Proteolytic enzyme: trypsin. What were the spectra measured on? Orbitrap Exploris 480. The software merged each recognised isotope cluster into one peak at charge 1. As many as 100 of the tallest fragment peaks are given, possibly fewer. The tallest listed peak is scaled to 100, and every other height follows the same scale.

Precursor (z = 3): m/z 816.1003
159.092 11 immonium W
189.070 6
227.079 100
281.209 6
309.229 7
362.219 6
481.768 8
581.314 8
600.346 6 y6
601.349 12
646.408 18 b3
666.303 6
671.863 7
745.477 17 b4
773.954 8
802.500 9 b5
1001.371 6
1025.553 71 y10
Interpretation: [TMTpro]-LLDVGC[Carbamidomethyl]QALM[Oxidation]PWAAPIGTGR
Confidence in the match: 90%
Mods: a TMTpro tag on the N-terminus, carbamidomethylation on C6 and oxidation on M10 | Formula: C102[13C]7H177N27[15N]2O30S2 | Theoretical neutral mass: 2445.2833 Da | Mass error: -1.7 ppm | Explained intensity: 42% | Bond coverage: 5 of 19 | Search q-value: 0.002 | Neutral mass: 2445.279 Da | Stretches of unproven order: L1-D3, C6-M10, P11-A14, P15-R20